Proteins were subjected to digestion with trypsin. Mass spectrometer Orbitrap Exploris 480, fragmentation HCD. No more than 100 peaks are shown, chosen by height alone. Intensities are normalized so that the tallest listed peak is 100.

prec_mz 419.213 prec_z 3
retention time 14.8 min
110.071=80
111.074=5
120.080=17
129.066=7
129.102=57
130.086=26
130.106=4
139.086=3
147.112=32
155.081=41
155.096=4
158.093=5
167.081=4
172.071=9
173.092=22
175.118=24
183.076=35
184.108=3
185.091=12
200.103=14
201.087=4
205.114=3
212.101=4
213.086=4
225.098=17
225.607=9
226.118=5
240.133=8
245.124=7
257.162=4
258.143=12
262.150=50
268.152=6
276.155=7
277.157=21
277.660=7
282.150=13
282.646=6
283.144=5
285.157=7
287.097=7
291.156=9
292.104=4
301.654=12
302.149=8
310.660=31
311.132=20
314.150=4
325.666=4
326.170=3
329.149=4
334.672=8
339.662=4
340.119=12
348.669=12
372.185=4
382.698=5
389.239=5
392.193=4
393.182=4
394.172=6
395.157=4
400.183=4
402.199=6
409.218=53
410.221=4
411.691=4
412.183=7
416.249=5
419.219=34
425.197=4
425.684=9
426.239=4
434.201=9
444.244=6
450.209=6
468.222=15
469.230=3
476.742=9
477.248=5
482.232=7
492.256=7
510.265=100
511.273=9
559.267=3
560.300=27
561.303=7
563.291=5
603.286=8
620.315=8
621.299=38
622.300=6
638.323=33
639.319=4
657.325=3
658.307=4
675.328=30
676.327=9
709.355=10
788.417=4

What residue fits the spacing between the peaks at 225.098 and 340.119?
The gap is 115.021, which matches aspartate (D), residue mass 115.027.

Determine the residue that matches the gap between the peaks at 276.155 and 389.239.
The gap equals 113.084 and corresponds to leucine or isoleucine (L/I), which has a residue mass of 113.084.

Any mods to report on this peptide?
Yes, record deamidation on N6.

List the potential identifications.
HSDKLN[Deamidated]GNLEK (confidence 99%)

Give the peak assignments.
| m/z | ion |
|---|---|
| 110.071 | imm H |
| 111.074 | imm H isotope |
| 129.102 | y1-H2O+ |
| 130.086 | y1-NH3+ |
| 130.106 | y1-H2O+ isotope |
| 147.112 | y1+ |
| 225.098 | b2+ |
| 225.607 | b4-H2O++ |
| 258.143 | y2-H2O+ |
| 276.155 | y2+ |
| 282.150 | b5-H2O++ |
| 282.646 | b5-NH3++ |
| 285.157 | int(GNL) |
| 287.097 | int(N[Deamidated]GN) |
| 291.156 | b5++ |
| 339.662 | b6-H2O++ |
| 340.119 | b3+ |
| 348.669 | b6++ |
| 389.239 | y3+ |
| 400.183 | int(LN[Deamidated]GN) |
| 425.197 | b8-H2O++ |
| 425.684 | b8-NH3++ |
| 434.201 | b8++ |
| 444.244 | int(SDKL) |
| 450.209 | b4-H2O+ |
| 468.222 | b4+ |
| 469.230 | b4+ isotope |
| 482.232 | b9-NH3++ |
| 560.300 | y5+ |
| 561.303 | y5+ isotope |
| 563.291 | b5-H2O+ |
| 657.325 | y6-H2O+ |
| 658.307 | y6-NH3+ |
| 675.328 | y6+ |
| 676.327 | y6+ isotope |
| 788.417 | y7+ |

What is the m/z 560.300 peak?
The identity of the m/z 560.300 peak is y5+: the last 5 residues (GNLEK), charge 1+.

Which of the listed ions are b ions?
b2, b3, b4, b5, b6 and b8.

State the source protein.
Kinesin-like protein KIF11 (KIF11, P52732), residues 800 to 810.

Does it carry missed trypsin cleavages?
1, after K4.